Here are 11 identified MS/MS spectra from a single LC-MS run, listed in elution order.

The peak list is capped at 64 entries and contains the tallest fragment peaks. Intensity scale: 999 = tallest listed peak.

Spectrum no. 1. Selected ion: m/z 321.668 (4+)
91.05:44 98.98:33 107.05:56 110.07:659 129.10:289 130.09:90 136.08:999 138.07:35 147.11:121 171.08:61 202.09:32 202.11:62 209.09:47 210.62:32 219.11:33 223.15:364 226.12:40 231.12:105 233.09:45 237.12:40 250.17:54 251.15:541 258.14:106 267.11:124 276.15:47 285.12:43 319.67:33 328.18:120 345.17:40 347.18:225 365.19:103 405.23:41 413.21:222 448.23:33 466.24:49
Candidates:
- HLNTYNKHEK, probability 99%
Peaks accounted for:
* 110.07 = imm H
* 129.10 = y1-H2O
* 130.09 = y1-NH3
* 136.08 = imm Y
* 147.11 = y1
* 223.15 = a2
* 251.15 = b2
* 258.14 = y2-H2O
* 267.11 = internal-HE
* 276.15 = y2
* 319.67 = y5-NH3(2+)
* 328.18 = y5(2+)
* 345.17 = y8(3+)
* 347.18 = b3-H2O
* 365.19 = b3
* 413.21 = y3
* 448.23 = b4-H2O
* 466.24 = b4

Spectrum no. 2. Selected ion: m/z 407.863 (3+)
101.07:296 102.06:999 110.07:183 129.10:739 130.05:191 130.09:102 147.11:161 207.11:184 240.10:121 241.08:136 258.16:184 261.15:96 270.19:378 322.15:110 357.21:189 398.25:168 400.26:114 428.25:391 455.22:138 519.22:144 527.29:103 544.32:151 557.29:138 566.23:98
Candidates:
- KLDAEEQM(+15.99)NK, probability 99%
Peaks accounted for:
* 101.07 = imm Q
* 102.06 = imm E
* 129.10 = y1-H2O
* 130.09 = y1-NH3
* 147.11 = y1
* 261.15 = y2
* 357.21 = b3
* 400.26 = a4
* 428.25 = b4
* 519.22 = y4-NH3
* 557.29 = b5

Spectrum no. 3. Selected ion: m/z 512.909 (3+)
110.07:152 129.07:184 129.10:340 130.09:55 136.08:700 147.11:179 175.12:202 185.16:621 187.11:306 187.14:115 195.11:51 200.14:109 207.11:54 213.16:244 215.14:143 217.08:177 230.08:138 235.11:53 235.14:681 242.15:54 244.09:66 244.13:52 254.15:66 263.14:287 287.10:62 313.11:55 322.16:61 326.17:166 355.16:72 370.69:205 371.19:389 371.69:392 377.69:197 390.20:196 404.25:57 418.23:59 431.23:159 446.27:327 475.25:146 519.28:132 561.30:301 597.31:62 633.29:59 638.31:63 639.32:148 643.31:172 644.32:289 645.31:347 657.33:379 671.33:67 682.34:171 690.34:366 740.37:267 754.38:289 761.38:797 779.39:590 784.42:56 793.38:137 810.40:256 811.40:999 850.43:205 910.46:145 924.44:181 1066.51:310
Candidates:
- AGDNISEAPYDKEK, probability 99%
Peaks accounted for:
* 129.07 = b2
* 129.10 = y1-H2O
* 130.09 = y1-NH3
* 136.08 = imm Y
* 147.11 = y1
* 244.09 = b3
* 287.10 = internal-GDN
* 390.20 = y6(2+)
* 404.25 = y3
* 519.28 = y4
* 633.29 = internal-PYDKE
* 638.31 = y11-H2O(2+)
* 682.34 = y5
* 761.38 = y6-H2O
* 779.39 = y6
* 850.43 = y7
* 1066.51 = y9

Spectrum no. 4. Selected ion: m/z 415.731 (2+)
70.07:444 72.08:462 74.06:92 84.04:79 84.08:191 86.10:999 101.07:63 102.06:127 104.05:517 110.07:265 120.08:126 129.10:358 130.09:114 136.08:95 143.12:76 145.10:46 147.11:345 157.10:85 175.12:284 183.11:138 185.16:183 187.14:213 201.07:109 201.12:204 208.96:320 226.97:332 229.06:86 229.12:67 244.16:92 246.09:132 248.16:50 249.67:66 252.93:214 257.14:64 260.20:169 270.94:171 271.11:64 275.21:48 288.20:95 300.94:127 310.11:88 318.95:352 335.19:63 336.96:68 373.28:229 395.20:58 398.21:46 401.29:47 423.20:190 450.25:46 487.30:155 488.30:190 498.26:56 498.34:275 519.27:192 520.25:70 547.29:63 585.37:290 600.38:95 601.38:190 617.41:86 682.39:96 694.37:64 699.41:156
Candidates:
- MNSPILR, probability 99%
Peaks accounted for:
* 70.07 = imm P
* 86.10 = imm L/I
* 104.05 = imm M
* 175.12 = y1
* 229.06 = b2-NH3
* 246.09 = b2
* 249.67 = y4(2+)
* 288.20 = y2
* 401.29 = y3
* 498.34 = y4
* 585.37 = y5
* 682.39 = y6-NH3
* 699.41 = y6

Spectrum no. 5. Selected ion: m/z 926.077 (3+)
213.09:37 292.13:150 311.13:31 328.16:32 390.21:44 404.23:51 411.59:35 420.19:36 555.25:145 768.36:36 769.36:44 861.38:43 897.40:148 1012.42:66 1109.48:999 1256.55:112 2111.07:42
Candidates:
- YQQAQNQTGTQGNTFPDESQYQSR, probability 90%
Peaks accounted for:
* 213.09 = internal-PD
* 292.13 = b2
* 328.16 = internal-QQA
* 390.21 = y3
* 420.19 = b3
* 555.25 = y9(2+)
* 768.36 = y6
* 861.38 = b7
* 897.40 = y7
* 1012.42 = y8
* 1109.48 = y9
* 1256.55 = y10

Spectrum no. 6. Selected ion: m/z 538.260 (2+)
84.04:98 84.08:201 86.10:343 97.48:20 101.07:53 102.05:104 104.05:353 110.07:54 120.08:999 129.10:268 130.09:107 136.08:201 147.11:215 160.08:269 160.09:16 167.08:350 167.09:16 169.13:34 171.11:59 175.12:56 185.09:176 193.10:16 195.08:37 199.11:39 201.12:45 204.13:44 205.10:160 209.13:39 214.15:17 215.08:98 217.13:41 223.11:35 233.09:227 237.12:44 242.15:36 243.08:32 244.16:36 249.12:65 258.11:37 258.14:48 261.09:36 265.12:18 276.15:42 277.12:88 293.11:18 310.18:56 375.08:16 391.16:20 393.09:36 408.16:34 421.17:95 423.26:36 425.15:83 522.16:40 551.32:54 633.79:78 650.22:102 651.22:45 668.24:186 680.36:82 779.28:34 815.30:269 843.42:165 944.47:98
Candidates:
- MTYEQLYK, probability 99%
Peaks accounted for:
* 84.04 = imm E-H2O
* 84.08 = imm K-NH3
* 86.10 = imm L/I
* 101.07 = imm Q
* 102.05 = imm E
* 104.05 = imm M
* 129.10 = y1-H2O
* 130.09 = y1-NH3
* 136.08 = imm Y
* 147.11 = y1
* 205.10 = a2
* 215.08 = b2-H2O
* 233.09 = b2
* 310.18 = y2
* 421.17 = internal-YEQ
* 423.26 = y3
* 551.32 = y4
* 680.36 = y5
* 843.42 = y6
* 944.47 = y7
Further peaks fit a co-eluting peptide: EMFENC(+45.99)EK/2 at m/z 538.20, with b2 261.09, y2 276.15, b3 408.16, y3 425.15, y5 668.24, y6 815.30

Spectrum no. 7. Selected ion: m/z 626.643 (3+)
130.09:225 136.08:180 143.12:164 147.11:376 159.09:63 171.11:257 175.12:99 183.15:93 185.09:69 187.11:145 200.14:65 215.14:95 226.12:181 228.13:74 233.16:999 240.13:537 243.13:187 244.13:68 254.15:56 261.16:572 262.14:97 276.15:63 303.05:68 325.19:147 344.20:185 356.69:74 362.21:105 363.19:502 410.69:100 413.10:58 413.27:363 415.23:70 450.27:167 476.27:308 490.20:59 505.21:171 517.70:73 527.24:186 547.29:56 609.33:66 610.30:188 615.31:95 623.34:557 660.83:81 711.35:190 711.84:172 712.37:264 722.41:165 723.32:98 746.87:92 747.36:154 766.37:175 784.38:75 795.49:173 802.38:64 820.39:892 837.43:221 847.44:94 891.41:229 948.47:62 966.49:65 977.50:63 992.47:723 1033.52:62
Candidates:
- EKPLNSDQEDVFISEK, probability 99%
Peaks accounted for:
* 130.09 = y1-NH3
* 147.11 = y1
* 240.13 = b2-H2O
* 276.15 = y2
* 325.19 = internal-PLN
* 363.19 = y3
* 450.27 = b4-H2O
* 476.27 = y4
* 527.24 = internal-PLNSD
* 623.34 = y5
* 722.41 = y6
* 766.37 = b7-H2O
* 784.38 = b7
* 802.38 = y14-NH3(2+)
* 837.43 = y7
* 948.47 = y8-H2O
* 966.49 = y8

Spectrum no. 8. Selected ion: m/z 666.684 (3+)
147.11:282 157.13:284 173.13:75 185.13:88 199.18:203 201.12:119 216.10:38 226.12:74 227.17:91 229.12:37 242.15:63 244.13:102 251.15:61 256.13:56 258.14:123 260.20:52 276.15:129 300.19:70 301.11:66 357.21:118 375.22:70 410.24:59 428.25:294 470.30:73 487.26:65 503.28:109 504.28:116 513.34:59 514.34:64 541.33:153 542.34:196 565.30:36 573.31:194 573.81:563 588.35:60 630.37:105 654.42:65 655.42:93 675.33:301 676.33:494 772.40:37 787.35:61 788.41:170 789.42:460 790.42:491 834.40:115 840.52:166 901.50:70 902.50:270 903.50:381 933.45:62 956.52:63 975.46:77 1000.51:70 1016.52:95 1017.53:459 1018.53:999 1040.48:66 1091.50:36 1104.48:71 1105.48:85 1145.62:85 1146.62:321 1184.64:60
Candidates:
- KSEEEPSKENPILQELK, probability 90%
Peaks accounted for:
* 147.11 = y1
* 260.20 = y2
* 630.37 = y5
* 787.35 = b7
* 840.52 = y7

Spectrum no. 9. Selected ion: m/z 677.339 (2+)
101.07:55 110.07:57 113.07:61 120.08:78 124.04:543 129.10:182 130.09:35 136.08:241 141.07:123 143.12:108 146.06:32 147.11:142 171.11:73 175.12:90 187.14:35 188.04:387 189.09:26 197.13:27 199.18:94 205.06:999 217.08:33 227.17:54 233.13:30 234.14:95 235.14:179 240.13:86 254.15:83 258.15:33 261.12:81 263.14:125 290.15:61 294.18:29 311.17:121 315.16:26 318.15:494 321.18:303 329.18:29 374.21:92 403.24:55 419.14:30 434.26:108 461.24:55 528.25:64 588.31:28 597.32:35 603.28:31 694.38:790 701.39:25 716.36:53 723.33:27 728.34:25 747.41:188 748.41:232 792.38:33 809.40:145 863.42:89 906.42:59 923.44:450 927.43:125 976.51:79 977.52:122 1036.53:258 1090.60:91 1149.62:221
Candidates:
- GM(+15.99)LLNDPYLSSK, probability 99%
Peaks accounted for:
* 129.10 = y1-H2O
* 130.09 = y1-NH3
* 136.08 = imm Y
* 141.07 = b2-CH4SO
* 147.11 = y1
* 199.18 = internal-LL-CO
* 205.06 = b2
* 227.17 = internal-LL
* 233.13 = internal-PY-CO
* 234.14 = y2
* 254.15 = b3-CH4SO
* 261.12 = internal-PY
* 290.15 = a3
* 318.15 = b3
* 321.18 = y3
* 374.21 = internal-M(+15.99)LL
* 434.26 = y4
* 461.24 = internal-PYLS
* 528.25 = b5-NH3
* 597.32 = y5
* 694.38 = y6
* 792.38 = y7-NH3
* 809.40 = y7
* 906.42 = y8-NH3
* 923.44 = y8
* 1036.53 = y9
* 1149.62 = y10

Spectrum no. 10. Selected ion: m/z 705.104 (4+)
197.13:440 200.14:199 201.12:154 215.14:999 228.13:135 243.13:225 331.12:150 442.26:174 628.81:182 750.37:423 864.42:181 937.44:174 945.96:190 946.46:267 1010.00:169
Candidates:
- EILSNELQYIDKDYFIQEMNRR, probability 90%
Peaks accounted for:
* 201.12 = internal-LS
* 215.14 = a2
* 243.13 = b2
* 331.12 = internal-SNE
* 628.81 = y9(2+)
* 750.37 = y11(2+)
* 864.42 = y13(2+)
* 937.44 = y14-NH3(2+)
* 945.96 = y14(2+)
* 946.46 = y14(2+)+i
* 1010.00 = y15(2+)

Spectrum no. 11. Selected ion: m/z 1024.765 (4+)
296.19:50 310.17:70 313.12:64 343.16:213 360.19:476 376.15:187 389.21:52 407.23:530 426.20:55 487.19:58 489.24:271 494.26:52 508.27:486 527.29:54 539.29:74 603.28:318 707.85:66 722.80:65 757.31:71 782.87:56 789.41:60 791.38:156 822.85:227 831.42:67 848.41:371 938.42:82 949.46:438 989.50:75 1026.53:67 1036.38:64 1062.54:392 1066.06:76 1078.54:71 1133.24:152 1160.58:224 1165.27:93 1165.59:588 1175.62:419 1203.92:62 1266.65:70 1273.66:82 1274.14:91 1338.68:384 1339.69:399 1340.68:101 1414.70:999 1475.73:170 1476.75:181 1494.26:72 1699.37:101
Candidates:
- LM(+15.99)VENPPPYILARPNEDNILEWHYIITGPADTPYK, probability 90%
Peaks accounted for:
* 296.19 = b3-CH4SO
* 310.17 = y2
* 343.16 = internal-VEN
* 360.19 = b3
* 376.15 = internal-M(+15.99)VE
* 407.23 = y3
* 489.24 = b4
* 508.27 = y4
* 527.29 = internal-HYII
* 603.28 = b5
* 791.38 = y7
* 848.41 = y8
* 949.46 = y9
* 1062.54 = y10
* 1165.27 = y30(3+)
* 1175.62 = y11
* 1266.65 = b11-NH3
* 1338.68 = y12
* 1339.69 = y12+i
* 1475.73 = y13

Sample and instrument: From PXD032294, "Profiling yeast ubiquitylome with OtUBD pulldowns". Sample organism: Saccharomyces cerevisiae. Recorded for this sample: material: whole cell lysate, affinity pulldown eluate; medium: YPD; time: mid-exponential phase. Enzyme: trypsin. Instrument = Q Exactive.